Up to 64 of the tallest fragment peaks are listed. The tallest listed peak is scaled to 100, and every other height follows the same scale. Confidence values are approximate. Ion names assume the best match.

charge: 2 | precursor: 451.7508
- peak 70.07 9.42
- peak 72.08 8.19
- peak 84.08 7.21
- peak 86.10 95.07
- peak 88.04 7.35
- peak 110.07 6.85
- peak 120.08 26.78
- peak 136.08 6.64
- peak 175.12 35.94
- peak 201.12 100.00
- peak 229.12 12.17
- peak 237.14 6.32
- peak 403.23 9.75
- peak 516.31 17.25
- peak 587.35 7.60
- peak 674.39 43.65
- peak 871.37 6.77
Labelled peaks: 175.12 = y1 +R | 403.23 = y3 +LD | 516.31 = y4 +L | 587.35 = y5 +A | 674.39 = y6 +S | 229.12 = b2 +DL | 88.04 = a1 | 201.12 = a2 | 86.10 = immonium L/I
Suggested sequence: DLSALLDR
Conf.: leaning, 75%
Next best: DISAILDR [doubtful, 15%]; DITGLDLR [doubtful, 5%]
Neutral mass: 901.487 Da

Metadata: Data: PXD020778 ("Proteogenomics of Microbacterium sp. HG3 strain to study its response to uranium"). This one is from Microbacterium sp. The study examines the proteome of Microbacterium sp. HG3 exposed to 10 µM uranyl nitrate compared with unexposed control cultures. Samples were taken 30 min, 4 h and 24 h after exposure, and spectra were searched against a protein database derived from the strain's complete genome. Recorded for this sample: strain: HG3. enzyme=trypsin. Mass spectrometer: Q Exactive HF.